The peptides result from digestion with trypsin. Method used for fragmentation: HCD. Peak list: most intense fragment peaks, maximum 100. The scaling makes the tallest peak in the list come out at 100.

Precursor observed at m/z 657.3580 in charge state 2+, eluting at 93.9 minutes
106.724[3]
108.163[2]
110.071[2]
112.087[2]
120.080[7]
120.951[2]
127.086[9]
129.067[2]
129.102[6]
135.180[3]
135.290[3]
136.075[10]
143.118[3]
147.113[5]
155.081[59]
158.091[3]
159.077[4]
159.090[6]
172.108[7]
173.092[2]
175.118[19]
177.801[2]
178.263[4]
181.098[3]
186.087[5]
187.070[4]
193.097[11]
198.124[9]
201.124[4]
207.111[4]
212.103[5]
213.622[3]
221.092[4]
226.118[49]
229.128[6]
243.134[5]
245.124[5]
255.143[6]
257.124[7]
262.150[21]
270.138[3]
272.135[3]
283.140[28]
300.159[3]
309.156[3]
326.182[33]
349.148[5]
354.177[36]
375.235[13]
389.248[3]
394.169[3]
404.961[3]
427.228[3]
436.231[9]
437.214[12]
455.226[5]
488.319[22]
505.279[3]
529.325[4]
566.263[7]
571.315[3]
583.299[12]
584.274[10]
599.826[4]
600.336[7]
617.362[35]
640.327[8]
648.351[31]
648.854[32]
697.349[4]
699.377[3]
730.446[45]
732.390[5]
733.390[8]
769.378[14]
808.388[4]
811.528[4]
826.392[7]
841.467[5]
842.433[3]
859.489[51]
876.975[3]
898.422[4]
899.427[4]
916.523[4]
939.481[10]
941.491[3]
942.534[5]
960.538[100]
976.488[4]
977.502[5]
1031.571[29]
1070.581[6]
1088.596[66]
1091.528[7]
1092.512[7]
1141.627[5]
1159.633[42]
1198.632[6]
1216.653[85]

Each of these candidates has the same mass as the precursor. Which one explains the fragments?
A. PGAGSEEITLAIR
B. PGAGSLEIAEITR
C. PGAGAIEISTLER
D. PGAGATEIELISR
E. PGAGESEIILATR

PGAGATEIELISR (D). Matched ions (b and y): 8 for A, 9 for B, 10 for C, 20 for D and 8 for E.

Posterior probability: 99%
What each peak is: 112.087 = imm(R-NH3) | 127.086 = a2 | 129.067 = internal GA | 155.081 = b2 | 158.091 = y1-NH3 | 173.092 = internal AT | 175.118 = y1 | 186.087 = internal GAG | 198.124 = a3 | 201.124 = internal IS | 226.118 = b3 | 243.134 = internal EI | 245.124 = y2-NH3 | 255.143 = a4 | 257.124 = internal GAGA | 262.150 = y2 | 283.140 = b4 | 326.182 = a5 | 354.177 = b5 | 375.235 = y3 | 427.228 = a6 | 437.214 = b6-H2O | 455.226 = b6 | 488.319 = y4 | 566.263 = b7-H2O | 571.315 = y11-H2O^2+ | 599.826 = y12-H2O^2+ | 600.336 = y5-NH3 | 617.362 = y5 | 648.351 = precursor-H2O^2+ | 648.854 = precursor-H2O^2+ isotope | 697.349 = b8 | 730.446 = y6 | 808.388 = b9-H2O | 826.392 = b9 | 859.489 = y7 | 939.481 = b10 | 942.534 = y8-H2O | 960.538 = y8 | 1031.571 = y9 | 1070.581 = y10-H2O | 1088.596 = y10 | 1141.627 = y11-H2O | 1159.633 = y11 | 1216.653 = y12